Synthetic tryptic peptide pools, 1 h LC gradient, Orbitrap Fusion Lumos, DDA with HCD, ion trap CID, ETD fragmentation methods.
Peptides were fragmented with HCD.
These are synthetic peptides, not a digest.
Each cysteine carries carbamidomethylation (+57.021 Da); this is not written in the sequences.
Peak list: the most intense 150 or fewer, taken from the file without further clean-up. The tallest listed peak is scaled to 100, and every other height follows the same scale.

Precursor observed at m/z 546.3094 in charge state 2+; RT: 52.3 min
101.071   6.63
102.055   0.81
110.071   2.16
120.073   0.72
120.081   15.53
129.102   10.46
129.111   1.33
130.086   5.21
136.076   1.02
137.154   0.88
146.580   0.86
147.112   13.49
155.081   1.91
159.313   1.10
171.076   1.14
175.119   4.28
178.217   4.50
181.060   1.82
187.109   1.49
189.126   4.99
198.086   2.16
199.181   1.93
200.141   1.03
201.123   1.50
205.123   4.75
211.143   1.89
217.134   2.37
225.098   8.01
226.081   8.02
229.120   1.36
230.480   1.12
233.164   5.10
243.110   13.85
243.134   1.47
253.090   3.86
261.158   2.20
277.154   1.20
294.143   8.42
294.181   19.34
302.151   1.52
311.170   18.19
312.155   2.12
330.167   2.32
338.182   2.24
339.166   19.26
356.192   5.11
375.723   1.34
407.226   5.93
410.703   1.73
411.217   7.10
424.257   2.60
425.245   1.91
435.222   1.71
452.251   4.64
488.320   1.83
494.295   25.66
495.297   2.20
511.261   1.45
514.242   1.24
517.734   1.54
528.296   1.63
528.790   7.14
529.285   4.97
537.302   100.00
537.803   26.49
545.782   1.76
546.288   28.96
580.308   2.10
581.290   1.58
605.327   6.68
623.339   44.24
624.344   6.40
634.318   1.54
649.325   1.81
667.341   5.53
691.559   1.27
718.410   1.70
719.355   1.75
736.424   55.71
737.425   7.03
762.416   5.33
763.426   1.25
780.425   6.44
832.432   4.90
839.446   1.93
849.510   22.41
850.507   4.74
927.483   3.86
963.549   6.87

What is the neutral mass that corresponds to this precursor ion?
1090.604 Da [(m/z − 1.00728) × 2].

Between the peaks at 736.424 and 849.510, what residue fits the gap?
The match is leucine or isoleucine (L/I): gap 113.086, residue mass 113.084.

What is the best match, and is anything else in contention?
- QNILESLFK	0.99

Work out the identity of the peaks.
101.071 -> a1; 102.055 -> imm(E); 120.081 -> imm(F); 129.102 -> y1-H2O; 130.086 -> y1-NH3; 147.112 -> y1; 201.123 -> internal-SL; 225.098 -> b2-H2O; 226.081 -> b2-NH3; 233.164 -> internal-LF-CO; 243.110 -> b2; 243.134 -> internal-LE; 261.158 -> internal-LF; 277.154 -> y2-NH3; 294.181 -> y2; 312.155 -> internal-LES-H2O; 330.167 -> internal-LES; 338.182 -> b3-H2O; 339.166 -> b3-NH3; 356.192 -> b3; 452.251 -> b4-NH3; 494.295 -> y4; 495.297 -> y4 isotope; 537.302 -> prec-H2O++; 537.803 -> prec-H2O++ isotope; 580.308 -> b5-H2O; 581.290 -> b5-NH3; 605.327 -> y5-H2O; 623.339 -> y5; 624.344 -> y5 isotope; 667.341 -> b6-H2O; 718.410 -> y6-H2O; 736.424 -> y6; 737.425 -> y6 isotope; 780.425 -> b7-H2O; 849.510 -> y7; 850.507 -> y7 isotope; 927.483 -> b8-H2O; 963.549 -> y8

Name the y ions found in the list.
y1, y2, y4, y5, y6, y7 and y8.

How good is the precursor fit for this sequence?
The error is +1.8 ppm relative to the theoretical m/z of 546.3084.